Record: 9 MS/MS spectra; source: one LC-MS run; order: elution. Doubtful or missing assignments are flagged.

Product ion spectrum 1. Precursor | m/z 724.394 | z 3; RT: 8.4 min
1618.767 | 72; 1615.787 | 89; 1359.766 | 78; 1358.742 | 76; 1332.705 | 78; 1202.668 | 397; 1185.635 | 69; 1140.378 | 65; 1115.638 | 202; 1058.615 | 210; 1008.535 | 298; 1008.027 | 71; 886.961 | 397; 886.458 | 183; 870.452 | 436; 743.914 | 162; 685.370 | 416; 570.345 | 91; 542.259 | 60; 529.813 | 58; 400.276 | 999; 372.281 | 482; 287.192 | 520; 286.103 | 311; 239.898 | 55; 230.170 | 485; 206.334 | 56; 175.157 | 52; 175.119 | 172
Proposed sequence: (tmt)-GIP(ox)GDQGVSGP(ox)AGVK(tmt)GER - fair, 75%; else something else - speculative, 25%
Labelled peaks:
1618.767 | 72 = ?; 1615.787 | 89 = ?; 1359.766 | 78 = ?; 1358.742 | 76 = ?; 1332.705 | 78 = ?; 1202.668 | 397 = y10+; 1185.635 | 69 = y10-NH3+; 1140.378 | 65 = ?; 1115.638 | 202 = y9+; 1058.615 | 210 = y8+; 1008.535 | 298 = ?; 1008.027 | 71 = ?; 886.961 | 397 = ?; 886.458 | 183 = y16++; 870.452 | 436 = b7+; 743.914 | 162 = y13++; 685.370 | 416 = b5+; 570.345 | 91 = b4+; 542.259 | 60 = ?; 529.813 | 58 = y8++; 400.276 | 999 = b2+; 372.281 | 482 = a2+; 287.192 | 520 = b1+; 286.103 | 311 = internal-P(ox)GD; 239.898 | 55 = ?; 230.170 | 485 = cleaved tag; 206.334 | 56 = ?; 175.157 | 52 = ?; 175.119 | 172 = y1+

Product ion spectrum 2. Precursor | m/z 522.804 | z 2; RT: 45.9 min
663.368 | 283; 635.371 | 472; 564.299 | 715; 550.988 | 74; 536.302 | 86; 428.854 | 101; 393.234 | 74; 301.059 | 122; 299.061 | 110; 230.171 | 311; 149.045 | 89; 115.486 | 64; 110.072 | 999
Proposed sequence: (tmt)-YGNVIHL - good, 85%; else something else - speculative, 15%
Modified residues: a TMT 6/10/11-plex tag on the N-terminus | Stretches of unproven order: G2-N3, I5-L7
Labelled peaks:
663.368 | 283 = b4+; 635.371 | 472 = a4+; 564.299 | 715 = b3+; 550.988 | 74 = ?; 536.302 | 86 = a3+; 428.854 | 101 = ?; 393.234 | 74 = b1+; 301.059 | 122 = ?; 299.061 | 110 = ?; 230.171 | 311 = cleaved tag; 149.045 | 89 = ?; 115.486 | 64 = ?; 110.072 | 999 = immonium H

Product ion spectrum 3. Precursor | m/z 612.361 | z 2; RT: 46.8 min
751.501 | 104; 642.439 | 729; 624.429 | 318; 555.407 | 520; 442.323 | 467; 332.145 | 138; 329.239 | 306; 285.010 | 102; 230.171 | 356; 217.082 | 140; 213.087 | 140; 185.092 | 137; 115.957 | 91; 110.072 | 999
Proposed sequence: (tmt)-VLISHLPDT - firm, 99%
Modified residues: a TMT 6/10/11-plex tag on the N-terminus | Organism: Danio rerio | Stretches of unproven order: H5-L6, P7-T9
Labelled peaks:
751.501 | 104 = ?; 642.439 | 729 = b4+; 624.429 | 318 = b4-H2O+; 555.407 | 520 = b3+; 442.323 | 467 = b2+; 332.145 | 138 = y3+; 329.239 | 306 = b1+; 285.010 | 102 = ?; 230.171 | 356 = cleaved tag; 217.082 | 140 = y2-H2O+; 213.087 | 140 = internal-PD; 185.092 | 137 = internal-PD-CO; 115.957 | 91 = ?; 110.072 | 999 = immonium H

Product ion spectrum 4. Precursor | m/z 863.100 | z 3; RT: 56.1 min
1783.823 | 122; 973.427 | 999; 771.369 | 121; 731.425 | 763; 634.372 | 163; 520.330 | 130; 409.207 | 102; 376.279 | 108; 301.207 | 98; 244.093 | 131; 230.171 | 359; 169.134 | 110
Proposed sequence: (tmt)-AC(cam)FYSDPVETVQDIPNGSK(tmt) isolated at M+2 - good, 90%
Modified residues: a TMT 6/10/11-plex tag on the N-terminus, carbamidomethylation on C2 and a TMT 6/10/11-plex tag on K19 | Organism: Danio rerio | Stretches of unproven order: C2-Y4, S5-D6, P7-I14, G17-S18
Labelled peaks:
1783.823 | 122 = ?; 973.427 | 999 = b6+; 771.369 | 121 = b4+; 731.425 | 763 = y5+; 634.372 | 163 = y4+; 520.330 | 130 = y3+; 409.207 | 102 = ?; 376.279 | 108 = y1+; 301.207 | 98 = b1+; 244.093 | 131 = internal-QD; 230.171 | 359 = cleaved tag; 169.134 | 110 = ?

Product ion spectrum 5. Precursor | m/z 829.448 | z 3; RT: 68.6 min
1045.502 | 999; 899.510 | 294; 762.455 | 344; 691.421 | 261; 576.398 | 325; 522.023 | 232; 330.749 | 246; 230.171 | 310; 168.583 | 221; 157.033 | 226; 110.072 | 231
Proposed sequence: (tmt)-ISNQEEDPFIAIHADSK(tmt)L isolated at M+1 - good, 90%
Modified residues: a TMT 6/10/11-plex tag on the N-terminus and a TMT 6/10/11-plex tag on K17 | Organism: Danio rerio | Stretches of unproven order: I1-D7, P8-I12, S16-L18
Labelled peaks:
1045.502 | 999 = b7+; 899.510 | 294 = y6+; 762.455 | 344 = y5+; 691.421 | 261 = y4+; 576.398 | 325 = y3+; 522.023 | 232 = ?; 330.749 | 246 = ?; 230.171 | 310 = cleaved tag; 168.583 | 221 = ?; 157.033 | 226 = ?; 110.072 | 231 = immonium H

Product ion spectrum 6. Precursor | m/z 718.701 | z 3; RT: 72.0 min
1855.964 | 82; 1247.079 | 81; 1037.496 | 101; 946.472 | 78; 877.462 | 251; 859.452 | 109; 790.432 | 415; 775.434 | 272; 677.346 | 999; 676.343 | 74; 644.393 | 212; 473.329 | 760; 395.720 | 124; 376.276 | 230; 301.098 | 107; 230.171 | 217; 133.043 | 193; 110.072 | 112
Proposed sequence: (tmt)-GAFGDLSC(cam)ASAIMGNPK(tmt) - firm, 99%
Modified residues: a TMT 6/10/11-plex tag on the N-terminus, carbamidomethylation on C8 and a TMT 6/10/11-plex tag on K17 | Organism: Danio rerio | Stretches of unproven order: G1-D5, A9-I12, G14-N15
Labelled peaks:
1855.964 | 82 = ?; 1247.079 | 81 = ?; 1037.496 | 101 = b8+; 946.472 | 78 = ?; 877.462 | 251 = b7+; 859.452 | 109 = b7-H2O+; 790.432 | 415 = b6+; 775.434 | 272 = y5+; 677.346 | 999 = b5+; 676.343 | 74 = ?; 644.393 | 212 = y4+; 473.329 | 760 = y2+; 395.720 | 124 = ?; 376.276 | 230 = y1+; 301.098 | 107 = ?; 230.171 | 217 = cleaved tag; 133.043 | 193 = immonium C(cam); 110.072 | 112 = ?

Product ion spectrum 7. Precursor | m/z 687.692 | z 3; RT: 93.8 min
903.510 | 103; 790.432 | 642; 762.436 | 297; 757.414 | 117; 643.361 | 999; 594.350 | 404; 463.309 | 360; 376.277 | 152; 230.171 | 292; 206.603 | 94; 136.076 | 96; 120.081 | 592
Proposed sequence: (tmt)-GIENFINEASYMSK(tmt) - firm, 99%
Modified residues: a TMT 6/10/11-plex tag on the N-terminus and a TMT 6/10/11-plex tag on K14 | Organism: Danio rerio | Stretches of unproven order: G1-N4, N7-S10
Labelled peaks:
903.510 | 103 = b6+; 790.432 | 642 = b5+; 762.436 | 297 = a5+; 757.414 | 117 = y4+; 643.361 | 999 = b4+; 594.350 | 404 = y3+; 463.309 | 360 = y2+; 376.277 | 152 = y1+; 230.171 | 292 = cleaved tag; 206.603 | 94 = ?; 136.076 | 96 = immonium Y; 120.081 | 592 = immonium F

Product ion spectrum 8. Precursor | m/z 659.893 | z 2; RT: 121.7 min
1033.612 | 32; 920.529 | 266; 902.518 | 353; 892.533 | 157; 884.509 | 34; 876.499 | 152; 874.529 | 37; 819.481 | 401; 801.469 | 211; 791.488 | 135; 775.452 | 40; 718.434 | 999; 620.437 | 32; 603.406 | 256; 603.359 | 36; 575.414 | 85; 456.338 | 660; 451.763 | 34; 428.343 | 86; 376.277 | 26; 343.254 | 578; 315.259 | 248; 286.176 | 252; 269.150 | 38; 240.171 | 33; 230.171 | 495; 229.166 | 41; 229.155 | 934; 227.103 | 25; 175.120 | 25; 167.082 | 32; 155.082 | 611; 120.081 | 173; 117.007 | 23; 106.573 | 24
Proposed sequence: (tmt)-LLFDTTIGPL - firm, 99%
Modified residues: a TMT 6/10/11-plex tag on the N-terminus | Organism: Danio rerio | Stretches of unproven order: P9-L10
Labelled peaks:
1033.612 | 32 = b7+; 920.529 | 266 = b6+; 902.518 | 353 = b6-H2O+; 892.533 | 157 = a6+; 884.509 | 34 = ?; 876.499 | 152 = ?; 874.529 | 37 = ?; 819.481 | 401 = b5+; 801.469 | 211 = b5-H2O+; 791.488 | 135 = a5+; 775.452 | 40 = ?; 718.434 | 999 = b4+; 620.437 | 32 = ?; 603.406 | 256 = b3+; 603.359 | 36 = ?; 575.414 | 85 = a3+; 456.338 | 660 = b2+; 451.763 | 34 = ?; 428.343 | 86 = a2+; 376.277 | 26 = ?; 343.254 | 578 = b1+; 315.259 | 248 = a1+; 286.176 | 252 = y3+; 269.150 | 38 = ?; 240.171 | 33 = ?; 230.171 | 495 = cleaved tag; 229.166 | 41 = ?; 229.155 | 934 = y2+; 227.103 | 25 = ?; 175.120 | 25 = ?; 167.082 | 32 = ?; 155.082 | 611 = internal-GP; 120.081 | 173 = immonium F; 117.007 | 23 = ?; 106.573 | 24 = ?

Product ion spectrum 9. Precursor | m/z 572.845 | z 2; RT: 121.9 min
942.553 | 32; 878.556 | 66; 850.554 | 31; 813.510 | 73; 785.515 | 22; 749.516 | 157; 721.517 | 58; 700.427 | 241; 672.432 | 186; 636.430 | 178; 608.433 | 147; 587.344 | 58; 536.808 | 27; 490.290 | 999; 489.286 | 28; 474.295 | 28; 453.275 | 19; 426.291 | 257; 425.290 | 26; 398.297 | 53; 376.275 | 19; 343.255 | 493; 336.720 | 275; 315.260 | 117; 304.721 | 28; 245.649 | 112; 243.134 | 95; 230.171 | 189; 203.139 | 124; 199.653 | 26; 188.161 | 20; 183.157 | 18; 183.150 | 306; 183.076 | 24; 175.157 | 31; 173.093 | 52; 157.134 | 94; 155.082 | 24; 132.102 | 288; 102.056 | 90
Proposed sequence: (tmt)-LM(ox)PILEAI - good, 95%
Modified residues: a TMT 6/10/11-plex tag on the N-terminus and oxidation on M2 | Organism: Danio rerio | Stretches of unproven order: none
Labelled peaks:
942.553 | 32 = b6+; 878.556 | 66 = b6-CH4SO+; 850.554 | 31 = ?; 813.510 | 73 = b5+; 785.515 | 22 = a5+; 749.516 | 157 = b5-CH4SO+; 721.517 | 58 = ?; 700.427 | 241 = b4+; 672.432 | 186 = a4+; 636.430 | 178 = b4-CH4SO+; 608.433 | 147 = ?; 587.344 | 58 = b3+; 536.808 | 27 = ?; 490.290 | 999 = b2+; 489.286 | 28 = ?; 474.295 | 28 = ?; 453.275 | 19 = ?; 426.291 | 257 = b2-CH4SO+; 425.290 | 26 = ?; 398.297 | 53 = ?; 376.275 | 19 = ?; 343.255 | 493 = b1+; 336.720 | 275 = ?; 315.260 | 117 = a1+; 304.721 | 28 = ?; 245.649 | 112 = ?; 243.134 | 95 = internal-LE; 230.171 | 189 = cleaved tag; 203.139 | 124 = y2+; 199.653 | 26 = ?; 188.161 | 20 = ?; 183.157 | 18 = ?; 183.150 | 306 = ?; 183.076 | 24 = ?; 175.157 | 31 = ?; 173.093 | 52 = ?; 157.134 | 94 = ?; 155.082 | 24 = ?; 132.102 | 288 = y1+; 102.056 | 90 = immonium E

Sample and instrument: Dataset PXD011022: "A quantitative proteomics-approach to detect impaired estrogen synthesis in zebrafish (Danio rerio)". Origin (species): Danio rerio. Tissue homogenized in urea/thiourea/CHAPS/TEAB; TCEP reduction, iodoacetamide alkylation, overnight trypsin digestion; TMT-6plex labelling and pooling; nanoLC gradient 5–95% acetonitrile, data-dependent acquisition on Q Exactive. Conditions of this sample: material: liver; time: 21 days exposure. enzyme=trypsin. The instrument was Q Exactive.